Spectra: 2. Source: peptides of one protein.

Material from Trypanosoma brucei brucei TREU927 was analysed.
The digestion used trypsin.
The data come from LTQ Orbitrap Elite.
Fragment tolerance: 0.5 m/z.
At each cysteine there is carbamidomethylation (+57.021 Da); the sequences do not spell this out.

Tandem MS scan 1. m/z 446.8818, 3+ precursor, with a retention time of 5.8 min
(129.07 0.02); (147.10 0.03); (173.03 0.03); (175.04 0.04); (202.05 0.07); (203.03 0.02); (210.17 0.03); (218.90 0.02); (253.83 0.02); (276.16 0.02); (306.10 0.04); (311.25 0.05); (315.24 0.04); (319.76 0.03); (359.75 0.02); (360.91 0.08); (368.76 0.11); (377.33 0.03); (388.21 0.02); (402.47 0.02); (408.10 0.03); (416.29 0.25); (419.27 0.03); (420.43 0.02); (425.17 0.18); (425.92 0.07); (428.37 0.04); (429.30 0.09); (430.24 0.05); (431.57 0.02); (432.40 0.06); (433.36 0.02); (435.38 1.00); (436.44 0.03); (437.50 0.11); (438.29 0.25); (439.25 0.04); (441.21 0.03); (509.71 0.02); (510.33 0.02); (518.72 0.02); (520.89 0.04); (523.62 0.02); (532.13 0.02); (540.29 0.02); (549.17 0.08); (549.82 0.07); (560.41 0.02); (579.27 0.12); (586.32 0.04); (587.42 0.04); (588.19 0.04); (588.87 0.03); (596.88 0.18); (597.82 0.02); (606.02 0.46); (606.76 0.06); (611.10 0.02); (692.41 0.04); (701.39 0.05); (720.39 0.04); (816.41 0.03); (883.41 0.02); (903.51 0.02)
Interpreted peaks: 147.10 [y1], 276.16 [y2], 586.32 [y4], 701.39 [y5], 816.41 [y6], 520.89 [y8^2], 549.17 [y9^2], 606.02 [y10^2], 319.76 [b6^2], 377.33 [b7^2], 419.27 [b4-NH3], 596.88 [b10^2 or y10-H2O^2]
Sequences that fit:
1) KLGHSDDFYEK (very high, 99%)

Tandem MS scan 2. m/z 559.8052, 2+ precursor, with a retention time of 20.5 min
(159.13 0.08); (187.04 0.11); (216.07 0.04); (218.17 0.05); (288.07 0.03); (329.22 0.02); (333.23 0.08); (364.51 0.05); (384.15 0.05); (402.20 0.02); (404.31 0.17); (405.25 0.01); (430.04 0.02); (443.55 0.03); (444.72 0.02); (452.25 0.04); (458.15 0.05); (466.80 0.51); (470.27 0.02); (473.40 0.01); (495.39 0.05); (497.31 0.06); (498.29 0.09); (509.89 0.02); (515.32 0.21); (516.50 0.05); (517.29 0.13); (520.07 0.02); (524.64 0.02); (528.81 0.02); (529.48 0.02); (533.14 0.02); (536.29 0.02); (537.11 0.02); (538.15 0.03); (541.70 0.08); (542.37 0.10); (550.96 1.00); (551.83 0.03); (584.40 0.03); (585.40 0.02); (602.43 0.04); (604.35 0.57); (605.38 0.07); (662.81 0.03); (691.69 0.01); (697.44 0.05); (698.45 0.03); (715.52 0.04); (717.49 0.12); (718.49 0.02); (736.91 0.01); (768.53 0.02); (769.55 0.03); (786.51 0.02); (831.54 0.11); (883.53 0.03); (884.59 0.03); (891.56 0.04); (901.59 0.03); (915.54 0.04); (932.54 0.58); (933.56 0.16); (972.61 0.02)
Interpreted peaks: 218.17 [y2], 333.23 [y3], 404.31 [y4], 517.29 [y5], 604.35 [y6], 717.49 [y7], 831.54 [y8], 932.54 [y9], 466.80 [y9^2], 187.04 [b2], 288.07 [b3], 402.20 [b4], 515.32 [b5], 602.43 [b6], 715.52 [b7], 786.51 [b8], 901.59 [b9], 972.61 [b10], 915.54 [y9-NH3], 384.15 [b4-H2O], 497.31 [b5-H2O], 498.29 [b5-NH3], 584.40 [b6-H2O], 697.44 [b7-H2O], 768.53 [b8-H2O], 883.53 [b9-H2O], 159.13 [a2], 550.96 [parent-H2O^2], 405.25 [y4 13C], 605.38 [y6 13C], 718.49 [y7 13C], 933.56 [y9 13C]
Sequences that fit:
1) SVTNLSIADAK (very high, 99%)

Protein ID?
60S ribosomal protein-like (Tb07.26A24.780, Q57X71).

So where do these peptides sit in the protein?
KLGHSDDFYEK (55-65), SVTNLSIADAK (137-147).

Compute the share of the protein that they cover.
Residues covered: 22; residues in the protein: 183; coverage: 12%.